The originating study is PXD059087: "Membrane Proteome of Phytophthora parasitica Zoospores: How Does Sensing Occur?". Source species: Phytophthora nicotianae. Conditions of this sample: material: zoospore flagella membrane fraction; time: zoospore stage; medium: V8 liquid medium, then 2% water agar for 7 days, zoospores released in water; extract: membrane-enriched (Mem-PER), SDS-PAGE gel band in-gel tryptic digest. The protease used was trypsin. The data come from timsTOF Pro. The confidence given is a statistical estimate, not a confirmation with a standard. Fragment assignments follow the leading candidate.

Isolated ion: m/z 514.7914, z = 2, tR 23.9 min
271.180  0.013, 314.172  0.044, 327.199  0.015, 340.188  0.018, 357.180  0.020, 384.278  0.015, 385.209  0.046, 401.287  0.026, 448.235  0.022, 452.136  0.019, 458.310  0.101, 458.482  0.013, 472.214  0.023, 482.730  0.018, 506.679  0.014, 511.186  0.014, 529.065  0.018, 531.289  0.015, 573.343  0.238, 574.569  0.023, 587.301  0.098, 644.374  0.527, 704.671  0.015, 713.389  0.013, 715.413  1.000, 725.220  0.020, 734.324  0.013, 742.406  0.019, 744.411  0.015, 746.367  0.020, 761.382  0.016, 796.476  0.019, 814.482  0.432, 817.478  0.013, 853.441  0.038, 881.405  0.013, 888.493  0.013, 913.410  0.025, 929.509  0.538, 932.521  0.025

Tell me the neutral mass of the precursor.
1027.568 Da; that is (m/z − 1.00728) times 2.

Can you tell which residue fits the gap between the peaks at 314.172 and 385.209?
gap=71.037; residue=alanine (A); residue mass=71.037

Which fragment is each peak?
y3+ = 401.287; y4+ = 458.310; y5+ = 573.343; y6+ = 644.374; y7+ = 715.413; y8+ = 814.482; y9+ = 929.509; b3+ = 314.172; b4+ = 385.209; y2-NH3+ = 271.180; y8-H2O+ = 796.476; DVAA internal = 357.180

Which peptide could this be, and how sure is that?
1. VDVAADGLIR: 99%

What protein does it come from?
ER membrane protein complex subunit 7 beta-sandwich domain-containing protein (L915_15667, W2IBQ6), residues 86 to 95 (other genes whose proteins hold it: 2).